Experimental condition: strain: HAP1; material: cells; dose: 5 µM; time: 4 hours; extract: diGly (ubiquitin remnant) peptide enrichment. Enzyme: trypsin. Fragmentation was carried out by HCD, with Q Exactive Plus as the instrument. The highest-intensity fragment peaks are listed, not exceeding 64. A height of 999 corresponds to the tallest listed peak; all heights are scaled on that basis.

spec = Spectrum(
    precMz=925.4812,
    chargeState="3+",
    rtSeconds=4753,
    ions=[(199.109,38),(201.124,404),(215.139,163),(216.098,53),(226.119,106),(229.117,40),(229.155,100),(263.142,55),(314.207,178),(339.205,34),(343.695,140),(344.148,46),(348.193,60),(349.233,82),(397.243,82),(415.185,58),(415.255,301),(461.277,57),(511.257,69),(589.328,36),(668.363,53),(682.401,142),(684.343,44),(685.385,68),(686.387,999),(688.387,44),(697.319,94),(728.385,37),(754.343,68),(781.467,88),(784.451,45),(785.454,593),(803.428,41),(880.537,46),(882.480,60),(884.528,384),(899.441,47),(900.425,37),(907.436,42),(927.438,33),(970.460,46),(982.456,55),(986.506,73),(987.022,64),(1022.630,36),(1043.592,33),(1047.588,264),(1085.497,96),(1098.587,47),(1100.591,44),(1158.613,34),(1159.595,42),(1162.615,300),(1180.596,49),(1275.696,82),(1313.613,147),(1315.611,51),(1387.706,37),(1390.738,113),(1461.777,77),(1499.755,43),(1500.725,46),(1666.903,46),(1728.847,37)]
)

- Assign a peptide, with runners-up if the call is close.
  TVLTPFSGPPTSQADLDYVVPQIYR(+10)
Probability: 99%
Not ruled out: -

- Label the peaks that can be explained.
  199.109 is internal TP; 201.124 is b2; 215.139 is internal LT; 216.098 is internal SQ; 226.119 is internal PQ; 229.117 is internal DL; 263.142 is internal YV; 314.207 is b3; 339.205 is internal PQI; 343.695 is y5^2+; 344.148 is internal DLD; 348.193 is y2; 397.243 is b4-H2O; 415.185 is internal ADLD; 415.255 is b4; 461.277 is y3; 589.328 is y4; 686.387 is y5; 728.385 is b7-H2O; 785.454 is y6; 803.428 is b8; 882.480 is b9-H2O; 884.528 is y7; 986.506 is y17^2+; 1047.588 is y8; 1098.587 is b11; 1162.615 is y9; 1180.596 is y21^2+; 1275.696 is y10; 1390.738 is y11; 1461.777 is y12; 1499.755 is b15